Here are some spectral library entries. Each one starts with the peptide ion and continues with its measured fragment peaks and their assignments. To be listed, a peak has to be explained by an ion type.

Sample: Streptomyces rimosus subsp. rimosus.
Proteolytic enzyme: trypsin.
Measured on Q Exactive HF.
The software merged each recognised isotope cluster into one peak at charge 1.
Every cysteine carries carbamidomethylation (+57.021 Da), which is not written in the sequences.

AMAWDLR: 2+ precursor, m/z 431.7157
86.0973 ... 999 (immonium L/I)
88.0402 ... 39 (immonium D)
104.0537 ... 47 (immonium M)
112.0876 ... 24 (immonium R-17)
158.0927 ... 37 (y1-17)
159.0919 ... 30 (immonium W)
175.0901 ... 133 (a2)
175.1196 ... 210 (y1)
203.0855 ... 54 (b2)
271.1761 ... 24 (y2-17)
288.2042 ... 149 (y2)
373.1497 ... 11 (internal AWD)
385.2183 ... 22 (y3-18)
403.2349 ... 32 (y3)
589.3110 ... 33 (y4)
660.3488 ... 104 (y5)
Estimated confidence: 95%

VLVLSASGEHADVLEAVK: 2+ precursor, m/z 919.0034
129.1029 ... 166 (y1-18)
130.0851 ... 106 (y1-17)
147.1129 ... 179 (y1)
185.1654 ... 396 (a2)
213.1602 ... 999 (b2)
246.1805 ... 113 (y2)
300.1555 ... 59 (internal EAV)
300.1908 ... 60 (y3-17)
312.2289 ... 494 (b3)
314.1697 ... 82 (internal LEA)
317.2173 ... 94 (y3)
342.2024 ... 74 (internal VLE)
413.2379 ... 82 (internal VLEA)
446.2658 ... 75 (y4)
559.3499 ... 79 (y5)
663.3367 ... 75 (y13^2)
706.8593 ... 148 (y14^2)
773.4359 ... 69 (y7)
812.9340 ... 145 (y16^2)
844.4808 ... 71 (y8)
981.5292 ... 145 (y9)
1110.5774 ... 61 (y10)
1167.5898 ... 222 (y11)
1179.6145 ... 165 (b12)
1254.6406 ... 268 (y12)
1278.6567 ... 91 (b13)
1325.6707 ... 218 (y13)
1412.7043 ... 466 (y14)
1525.7815 ... 493 (y15)
1591.8046 ... 72 (b16)
Estimated confidence: 99%

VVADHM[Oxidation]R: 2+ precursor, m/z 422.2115
110.0712 ... 241 (immonium H)
171.1497 ... 999 (a2)
175.1191 ... 179 (y1)
199.1443 ... 229 (b2)
323.1426 ... 117 (y5^2)
372.6757 ... 125 (y6^2)
395.2171 ... 161 (y3-64)
459.2130 ... 102 (y3)
581.2808 ... 682 (y5-64)
645.2764 ... 404 (y5)
Estimated confidence: 95%

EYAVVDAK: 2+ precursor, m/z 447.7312
72.0816 ... 999 (immonium V)
84.0450 ... 118 (immonium E-18)
84.0815 ... 460 (immonium K-17)
88.0396 ... 56 (immonium D)
102.0553 ... 109 (a1)
129.1026 ... 494 (y1-18)
130.0865 ... 238 (y1-17)
136.0760 ... 460 (immonium Y)
147.1129 ... 467 (y1)
218.1504 ... 570 (y2)
265.1185 ... 272 (a2)
275.1018 ... 44 (b2-18)
333.1776 ... 374 (y3)
346.1401 ... 79 (b3-18)
432.2467 ... 313 (y4)
531.3161 ... 143 (y5)
602.3516 ... 282 (y6)
Estimated confidence: 99%